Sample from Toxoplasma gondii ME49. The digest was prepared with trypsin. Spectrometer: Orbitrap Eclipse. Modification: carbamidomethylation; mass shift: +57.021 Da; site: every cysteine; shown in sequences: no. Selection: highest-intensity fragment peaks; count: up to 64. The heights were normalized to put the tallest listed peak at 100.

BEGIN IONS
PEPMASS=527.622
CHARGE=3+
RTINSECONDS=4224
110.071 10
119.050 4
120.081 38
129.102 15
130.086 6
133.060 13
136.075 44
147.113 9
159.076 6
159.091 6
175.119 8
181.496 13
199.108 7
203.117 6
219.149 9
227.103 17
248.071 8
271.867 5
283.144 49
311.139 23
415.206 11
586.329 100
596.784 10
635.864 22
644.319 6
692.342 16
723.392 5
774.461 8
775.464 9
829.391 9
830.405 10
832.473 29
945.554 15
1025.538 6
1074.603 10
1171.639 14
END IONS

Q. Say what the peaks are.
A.
  586.329 y_10++
  283.144 a_2
  136.075 immonium Y
  120.081 immonium F
  832.473 y_7
  311.139 b_2
  635.864 y_11++
  227.103 internal PE
  129.102 y_1-H2O
  945.554 y_8
  1171.639 y_10
  1074.603 y_9
  147.113 y_1
  199.108 internal PE-CO
  130.086 y_1-NH3

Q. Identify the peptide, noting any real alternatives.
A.
1. YFVPELPRPYTAK (almost certain, 99%)

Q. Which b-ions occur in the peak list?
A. b2.